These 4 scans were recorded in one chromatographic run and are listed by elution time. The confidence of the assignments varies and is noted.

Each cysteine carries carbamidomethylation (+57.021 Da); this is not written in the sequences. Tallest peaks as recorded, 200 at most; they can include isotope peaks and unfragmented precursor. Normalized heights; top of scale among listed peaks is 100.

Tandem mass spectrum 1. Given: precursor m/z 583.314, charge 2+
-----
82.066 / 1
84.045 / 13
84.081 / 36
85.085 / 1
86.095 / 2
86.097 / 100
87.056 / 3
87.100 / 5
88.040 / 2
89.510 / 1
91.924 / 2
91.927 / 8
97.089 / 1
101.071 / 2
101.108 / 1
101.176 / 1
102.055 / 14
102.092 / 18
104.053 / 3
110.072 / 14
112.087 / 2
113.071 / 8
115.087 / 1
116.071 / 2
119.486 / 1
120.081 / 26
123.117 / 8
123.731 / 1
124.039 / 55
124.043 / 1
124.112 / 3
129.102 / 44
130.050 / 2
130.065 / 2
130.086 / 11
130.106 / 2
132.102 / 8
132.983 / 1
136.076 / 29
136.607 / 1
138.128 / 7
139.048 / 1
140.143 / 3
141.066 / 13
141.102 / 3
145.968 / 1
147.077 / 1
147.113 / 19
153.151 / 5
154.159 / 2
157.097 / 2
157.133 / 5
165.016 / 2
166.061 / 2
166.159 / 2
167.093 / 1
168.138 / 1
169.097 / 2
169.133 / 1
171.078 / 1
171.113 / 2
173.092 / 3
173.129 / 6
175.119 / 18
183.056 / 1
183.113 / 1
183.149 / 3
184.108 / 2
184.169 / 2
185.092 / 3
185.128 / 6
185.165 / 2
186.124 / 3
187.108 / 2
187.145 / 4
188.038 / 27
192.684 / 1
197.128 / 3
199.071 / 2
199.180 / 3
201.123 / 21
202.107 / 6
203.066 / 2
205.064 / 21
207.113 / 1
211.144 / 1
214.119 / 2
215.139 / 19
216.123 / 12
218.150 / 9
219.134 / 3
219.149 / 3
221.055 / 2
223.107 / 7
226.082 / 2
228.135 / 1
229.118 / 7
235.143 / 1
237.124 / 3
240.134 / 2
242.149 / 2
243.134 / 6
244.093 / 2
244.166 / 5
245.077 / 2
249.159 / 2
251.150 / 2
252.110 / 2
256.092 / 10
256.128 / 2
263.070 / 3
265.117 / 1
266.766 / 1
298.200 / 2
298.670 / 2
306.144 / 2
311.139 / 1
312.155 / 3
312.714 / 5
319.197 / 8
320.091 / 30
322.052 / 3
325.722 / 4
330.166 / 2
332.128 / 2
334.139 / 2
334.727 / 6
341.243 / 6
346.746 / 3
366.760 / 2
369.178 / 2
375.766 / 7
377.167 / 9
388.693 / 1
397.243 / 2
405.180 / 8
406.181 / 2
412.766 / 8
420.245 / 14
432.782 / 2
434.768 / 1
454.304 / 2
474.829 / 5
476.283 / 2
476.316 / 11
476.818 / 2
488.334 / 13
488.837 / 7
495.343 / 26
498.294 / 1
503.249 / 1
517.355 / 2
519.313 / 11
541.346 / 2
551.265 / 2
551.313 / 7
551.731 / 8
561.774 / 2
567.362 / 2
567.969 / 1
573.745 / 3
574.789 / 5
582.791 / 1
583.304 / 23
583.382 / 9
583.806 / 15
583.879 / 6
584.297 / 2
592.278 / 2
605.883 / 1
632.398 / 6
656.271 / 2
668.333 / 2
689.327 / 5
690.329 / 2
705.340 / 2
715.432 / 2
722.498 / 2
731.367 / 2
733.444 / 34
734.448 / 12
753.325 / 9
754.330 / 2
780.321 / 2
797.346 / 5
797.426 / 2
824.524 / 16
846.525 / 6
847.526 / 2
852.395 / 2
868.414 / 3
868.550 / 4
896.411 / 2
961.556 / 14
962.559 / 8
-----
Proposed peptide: GM(+15.99)DITLVTTAK - leaning
Ions assigned: y1 +K (147.113) | y2 +A (218.150) | y3 +T (319.197) | y4 +T (420.245) | y5 +V (519.313) | y6 +L (632.398) | y7 +T (733.444) | y8 +I (846.525) | y9 +D (961.556) | b2 +GM(+15.99) (205.064) | b3 +D (320.091) | y1-H2O (129.102) | y1-NH3 (130.086) | y2-NH3 (201.123) | y7-H2O (715.432) | b2-CH4SO (141.066) | b3-CH4SO (256.092) | b4-CH4SO (369.178) | b6-CH4SO (583.304) | precursor-CH4SO++ (551.313) | internal-DIT-H2O (312.155) | internal-DIT (330.166) | K-NH3 immonium (84.081) | L/I immonium (86.097) | D immonium (88.040) | K immonium (101.108) | M immonium (104.053) | K-NH3 immonium iso1 (85.085) | L/I immonium iso1 (87.100) | y7 iso1 (734.448) | y8 iso1 (847.526) | y9 iso1 (962.559)

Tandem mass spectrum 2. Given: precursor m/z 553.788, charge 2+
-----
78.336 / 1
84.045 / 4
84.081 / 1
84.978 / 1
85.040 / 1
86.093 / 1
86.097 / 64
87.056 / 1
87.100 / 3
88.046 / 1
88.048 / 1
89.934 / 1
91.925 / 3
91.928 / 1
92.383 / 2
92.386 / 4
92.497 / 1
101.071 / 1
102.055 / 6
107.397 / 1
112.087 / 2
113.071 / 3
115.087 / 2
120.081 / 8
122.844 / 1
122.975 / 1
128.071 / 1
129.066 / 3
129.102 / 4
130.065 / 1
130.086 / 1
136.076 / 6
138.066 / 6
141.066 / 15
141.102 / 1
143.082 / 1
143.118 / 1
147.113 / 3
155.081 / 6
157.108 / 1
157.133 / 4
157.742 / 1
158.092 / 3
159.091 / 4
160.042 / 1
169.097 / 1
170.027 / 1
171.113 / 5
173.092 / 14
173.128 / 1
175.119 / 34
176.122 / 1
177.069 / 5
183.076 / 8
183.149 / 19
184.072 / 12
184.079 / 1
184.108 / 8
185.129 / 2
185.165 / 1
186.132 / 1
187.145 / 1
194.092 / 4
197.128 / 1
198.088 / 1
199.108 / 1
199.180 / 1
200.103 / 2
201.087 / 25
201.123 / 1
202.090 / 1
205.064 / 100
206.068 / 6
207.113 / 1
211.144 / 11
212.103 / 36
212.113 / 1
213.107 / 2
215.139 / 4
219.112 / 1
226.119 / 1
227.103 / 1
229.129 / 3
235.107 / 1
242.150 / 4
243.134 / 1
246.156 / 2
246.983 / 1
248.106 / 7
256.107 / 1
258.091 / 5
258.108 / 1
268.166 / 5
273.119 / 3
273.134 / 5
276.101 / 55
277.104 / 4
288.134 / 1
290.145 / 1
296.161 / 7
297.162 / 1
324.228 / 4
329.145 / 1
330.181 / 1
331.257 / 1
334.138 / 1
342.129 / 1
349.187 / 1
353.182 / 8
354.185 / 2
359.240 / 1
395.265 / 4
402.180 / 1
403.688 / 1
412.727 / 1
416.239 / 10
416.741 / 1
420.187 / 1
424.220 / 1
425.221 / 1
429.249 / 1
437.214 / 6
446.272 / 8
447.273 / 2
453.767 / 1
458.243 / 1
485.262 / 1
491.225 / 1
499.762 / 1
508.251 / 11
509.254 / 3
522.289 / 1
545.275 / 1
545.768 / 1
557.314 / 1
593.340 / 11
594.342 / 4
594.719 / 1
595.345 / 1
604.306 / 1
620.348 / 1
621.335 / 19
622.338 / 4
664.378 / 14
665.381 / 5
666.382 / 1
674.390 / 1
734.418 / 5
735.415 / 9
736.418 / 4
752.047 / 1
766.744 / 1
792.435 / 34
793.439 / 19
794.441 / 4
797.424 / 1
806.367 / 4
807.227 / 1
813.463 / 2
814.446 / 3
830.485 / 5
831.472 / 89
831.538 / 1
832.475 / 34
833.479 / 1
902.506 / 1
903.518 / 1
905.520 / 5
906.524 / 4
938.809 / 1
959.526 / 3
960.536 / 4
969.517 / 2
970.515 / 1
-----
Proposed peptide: M(+15.99)GAPILAFN(+0.98)R - confident
Modifications: oxidation on M1 and deamidation on N9; Theoretical neutral mass: 1105.5590 Da; Intensity explained: 62%; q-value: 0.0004; Protein's organism: Tepidanaerobacter acetatoxydans
Ions assigned: y1 +R (175.119) | y2 +N(+0.98) (290.145) | y3 +F (437.214) | y4 +A (508.251) | y5 +L (621.335) | y6 +I (734.418) | y7 +P (831.472) | y7++ (416.239) | y8 +A (902.506) | y9 +G (959.526) | b2 +M(+15.99)G (205.064) | b3 +A (276.101) | y1-H2O (157.108) | y1-NH3 (158.092) | y2-NH3 (273.119) | y3-NH3 (420.187) | y4-NH3 (491.225) | y5-NH3 (604.306) | y7-NH3 (814.446) | b2-CH4SO (141.066) | b3-CH4SO (212.103) | b3-H2O (258.091) | a2 (177.069) | a3 (248.106) | precursor-NH3++ (545.275) | internal-GA-CO (101.071) | internal-GA (129.066) | internal-AP-CO (141.102) | internal-LA-CO (157.133) | internal-AP (169.097) | internal-PI-CO (183.149) | internal-LA (185.129) | internal-PI (211.144) | internal-AF (219.112) | internal-GAP (226.119) | internal-PIL (324.228) | internal-AFN(+0.98) (334.138) | internal-APIL (395.265) | L/I immonium (86.097) | R-NH3 immonium (112.087) | F immonium (120.081) | L/I immonium iso1 (87.100) | y1 iso1 (176.122) | internal-LA iso1 (186.132) | b2 iso1 (206.068) | b3-CH4SO iso1 (213.107) | b3 iso1 (277.104) | y7++ iso1 (416.741) | y4 iso1 (509.254) | y5 iso1 (622.338) | y7 iso1 (832.475) | y7 iso2 (833.479) | y8 iso1 (903.518)

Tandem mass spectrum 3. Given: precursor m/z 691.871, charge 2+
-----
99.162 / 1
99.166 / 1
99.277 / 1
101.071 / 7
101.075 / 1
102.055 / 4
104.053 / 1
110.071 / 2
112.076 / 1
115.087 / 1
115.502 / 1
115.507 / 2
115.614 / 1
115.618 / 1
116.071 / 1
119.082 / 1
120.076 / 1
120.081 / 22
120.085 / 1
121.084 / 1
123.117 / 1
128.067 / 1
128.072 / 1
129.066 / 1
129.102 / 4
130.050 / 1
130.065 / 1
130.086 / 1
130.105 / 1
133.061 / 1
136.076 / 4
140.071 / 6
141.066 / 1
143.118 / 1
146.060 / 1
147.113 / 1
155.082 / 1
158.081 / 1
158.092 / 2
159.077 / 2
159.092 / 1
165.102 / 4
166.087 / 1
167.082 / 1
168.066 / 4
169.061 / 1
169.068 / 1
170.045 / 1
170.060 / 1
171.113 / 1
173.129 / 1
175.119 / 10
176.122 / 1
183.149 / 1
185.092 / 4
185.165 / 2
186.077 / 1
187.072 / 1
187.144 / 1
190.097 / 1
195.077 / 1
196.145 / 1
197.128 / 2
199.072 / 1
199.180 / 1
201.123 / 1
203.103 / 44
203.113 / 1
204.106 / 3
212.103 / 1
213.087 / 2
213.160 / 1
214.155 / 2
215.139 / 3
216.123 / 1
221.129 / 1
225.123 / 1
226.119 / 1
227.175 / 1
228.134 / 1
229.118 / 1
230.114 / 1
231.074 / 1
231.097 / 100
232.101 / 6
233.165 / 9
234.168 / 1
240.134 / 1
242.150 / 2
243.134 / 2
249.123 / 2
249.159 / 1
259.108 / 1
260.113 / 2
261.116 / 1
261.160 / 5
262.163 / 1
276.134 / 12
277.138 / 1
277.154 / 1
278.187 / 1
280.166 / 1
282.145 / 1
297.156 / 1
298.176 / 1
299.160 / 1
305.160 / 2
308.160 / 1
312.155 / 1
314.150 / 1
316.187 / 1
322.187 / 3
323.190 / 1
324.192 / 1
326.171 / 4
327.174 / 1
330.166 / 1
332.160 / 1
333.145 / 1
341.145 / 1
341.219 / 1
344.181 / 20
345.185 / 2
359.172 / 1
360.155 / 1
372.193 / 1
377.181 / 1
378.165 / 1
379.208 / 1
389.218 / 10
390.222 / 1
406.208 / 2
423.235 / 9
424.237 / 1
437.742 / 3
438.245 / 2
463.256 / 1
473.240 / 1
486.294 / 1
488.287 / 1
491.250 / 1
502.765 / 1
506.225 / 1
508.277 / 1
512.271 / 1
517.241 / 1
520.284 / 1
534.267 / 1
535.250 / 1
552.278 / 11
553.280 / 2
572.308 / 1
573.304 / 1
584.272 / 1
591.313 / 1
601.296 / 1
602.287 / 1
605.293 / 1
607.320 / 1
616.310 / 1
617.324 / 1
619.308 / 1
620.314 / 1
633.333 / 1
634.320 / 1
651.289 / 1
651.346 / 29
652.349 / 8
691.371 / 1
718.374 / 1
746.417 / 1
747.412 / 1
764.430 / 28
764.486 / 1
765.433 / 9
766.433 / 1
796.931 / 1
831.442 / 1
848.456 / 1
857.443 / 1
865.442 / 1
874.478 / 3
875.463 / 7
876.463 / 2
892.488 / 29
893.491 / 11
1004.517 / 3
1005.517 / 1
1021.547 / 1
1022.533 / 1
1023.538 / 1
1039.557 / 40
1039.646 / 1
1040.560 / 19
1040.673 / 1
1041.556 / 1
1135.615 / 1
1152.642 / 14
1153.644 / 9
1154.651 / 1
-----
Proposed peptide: not identified

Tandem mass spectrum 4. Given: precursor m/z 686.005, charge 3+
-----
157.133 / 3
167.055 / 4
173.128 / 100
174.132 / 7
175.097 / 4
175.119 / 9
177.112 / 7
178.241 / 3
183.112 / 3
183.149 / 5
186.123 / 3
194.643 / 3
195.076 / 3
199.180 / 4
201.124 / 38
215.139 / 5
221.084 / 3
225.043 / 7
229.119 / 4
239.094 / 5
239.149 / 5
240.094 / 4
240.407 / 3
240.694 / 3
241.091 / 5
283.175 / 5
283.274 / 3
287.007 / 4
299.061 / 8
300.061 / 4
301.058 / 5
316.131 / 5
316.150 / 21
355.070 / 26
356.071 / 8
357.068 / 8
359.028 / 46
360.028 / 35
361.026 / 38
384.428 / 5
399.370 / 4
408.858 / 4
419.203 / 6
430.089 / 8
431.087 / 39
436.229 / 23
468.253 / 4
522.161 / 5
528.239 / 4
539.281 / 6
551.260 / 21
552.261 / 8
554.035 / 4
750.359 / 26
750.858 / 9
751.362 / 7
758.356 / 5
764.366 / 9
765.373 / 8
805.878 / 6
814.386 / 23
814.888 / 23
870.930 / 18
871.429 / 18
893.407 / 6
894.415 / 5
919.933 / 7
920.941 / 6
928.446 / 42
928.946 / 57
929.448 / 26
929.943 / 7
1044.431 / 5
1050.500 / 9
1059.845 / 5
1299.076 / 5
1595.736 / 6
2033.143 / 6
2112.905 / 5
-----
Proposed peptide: SIDLQTVAEALENVDFNR, carrying a sodium ion in place of a proton (+21.982 Da) at an undetermined site - fairly confident
Protein's organism: Methanothermobacter thermautotrophicus
Ions assigned: y1 +R (175.119) | y3 +FN (436.229) | y4 +D (551.260) | y6 +NV (764.366) | y7 +E (893.407) | y13++ (750.359) | y14++ +Q (814.386) | y15++ +L (870.930) | y16++ +D (928.446) | b2 +SI (201.124) | b3 +D (316.150) | b10 (1050.500) | y3-NH3 (419.203) | y14-NH3++ (805.878) | y16-NH3++ (919.933) | b2-H2O (183.112) | b5-H2O (539.281) | a2 (173.128) | internal-ID (229.119) | a2 iso1 (174.132) | y4 iso1 (552.261) | y13++ iso1 (750.858) | y13++ iso2 (751.362) | y6 iso1 (765.373) | y14++ iso1 (814.888) | y15++ iso1 (871.429) | y7 iso1 (894.415) | y16++ iso1 (928.946) | y16++ iso2 (929.448) | y16++ iso3 (929.943)

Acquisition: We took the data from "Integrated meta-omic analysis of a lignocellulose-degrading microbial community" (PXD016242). Conditions of this sample: organism: SEM1b microbial consortium (Ruminiclostridium thermocellum, Coprothermobacter proteolyticus, Methanothermobacter thermautotrophicus and others); material: cells from culture; medium: spruce cellulose medium; time: 13 h. Protein digestion was performed with trypsin. Instrument: Q Exactive, HCD.